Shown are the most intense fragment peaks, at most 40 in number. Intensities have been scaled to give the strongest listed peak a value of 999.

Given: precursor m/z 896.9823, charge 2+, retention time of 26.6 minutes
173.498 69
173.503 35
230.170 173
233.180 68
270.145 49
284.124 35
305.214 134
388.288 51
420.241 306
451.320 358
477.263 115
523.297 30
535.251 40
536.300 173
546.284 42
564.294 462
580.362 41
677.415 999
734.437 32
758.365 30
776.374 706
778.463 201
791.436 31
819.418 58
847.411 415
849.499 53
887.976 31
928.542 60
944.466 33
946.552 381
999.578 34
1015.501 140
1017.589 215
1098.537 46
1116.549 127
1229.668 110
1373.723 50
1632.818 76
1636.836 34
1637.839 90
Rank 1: [TMTpro]-DGSPDAPATPEK[TMTpro] - 99%
Modified residues: a TMTpro tag on the N-terminus and a TMTpro tag on K12; Formula: C65[13C]14H127N15[15N]4O27; Monoisotopic mass: 1791.9500 Da; Share of listed intensity explained: 88%; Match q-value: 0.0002; Source protein: Microtubule-associated protein 2 (Map2, P15146); Residues: 1351-1362; Organism: Rattus norvegicus; Measured neutral mass: 1791.950 Da; Order not shown by the fragments: P4-D5
Matched peaks: {"270.145": "int PAT", "284.124": "int PDA", "305.214": "whole tag", "420.241": "b1", "451.320": "y1", "477.263": "b2", "536.300": "a3", "546.284": "b3-H2O", "564.294": "b3", "580.362": "y2", "677.415": "y3", "758.365": "b5-H2O", "776.374": "b5", "778.463": "y4", "819.418": "a6", "847.411": "b6", "849.499": "y5", "887.976": "precursor-H2O²⁺", "928.542": "y6-H2O", "944.466": "b7", "946.552": "y6", "999.578": "y7-H2O", "1015.501": "b8", "1017.589": "y7", "1098.537": "b9-H2O", "1116.549": "b9", "1229.668": "y9", "1373.723": "y11"}

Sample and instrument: The origin of the sample is Rattus norvegicus. Sample conditions: material: whole brain. The proteins underwent trypsin digestion. Note that the data were acquired on Orbitrap Fusion with HCD fragmentation.